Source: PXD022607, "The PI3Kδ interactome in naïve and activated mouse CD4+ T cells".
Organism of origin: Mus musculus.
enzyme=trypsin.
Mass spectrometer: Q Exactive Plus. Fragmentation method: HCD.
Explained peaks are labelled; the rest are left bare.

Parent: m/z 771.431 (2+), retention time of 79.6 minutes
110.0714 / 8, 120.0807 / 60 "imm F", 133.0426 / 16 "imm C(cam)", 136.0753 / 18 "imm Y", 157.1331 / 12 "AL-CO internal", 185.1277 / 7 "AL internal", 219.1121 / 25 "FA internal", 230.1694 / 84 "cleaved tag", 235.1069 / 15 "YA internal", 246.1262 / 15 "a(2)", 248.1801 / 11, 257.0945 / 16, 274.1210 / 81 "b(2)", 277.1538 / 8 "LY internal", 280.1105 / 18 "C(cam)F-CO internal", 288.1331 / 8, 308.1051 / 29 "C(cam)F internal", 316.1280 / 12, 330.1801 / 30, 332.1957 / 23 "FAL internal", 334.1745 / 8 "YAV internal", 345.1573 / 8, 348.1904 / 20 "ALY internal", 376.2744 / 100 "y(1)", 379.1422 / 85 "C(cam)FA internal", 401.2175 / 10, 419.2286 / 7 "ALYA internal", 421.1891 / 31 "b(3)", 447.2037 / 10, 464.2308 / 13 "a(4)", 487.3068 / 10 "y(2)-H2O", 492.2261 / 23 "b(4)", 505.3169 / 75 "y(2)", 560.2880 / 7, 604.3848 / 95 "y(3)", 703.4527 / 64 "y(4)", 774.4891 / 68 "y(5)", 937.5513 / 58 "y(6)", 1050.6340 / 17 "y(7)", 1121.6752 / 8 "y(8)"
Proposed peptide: LC(cam)FALYAVVEK(tmt)
Est. probability: 99%
Mods: carbamidomethylation on C2 and a TMT 6/10/11-plex tag on K11; Chemical formula: C70[13C]4H117N14[15N]O18S; Calculated monoisotopic mass: 1540.8526 Da; Explained intensity: 90%; Bond coverage: 9 of 10; Order taken from the database: L1-C2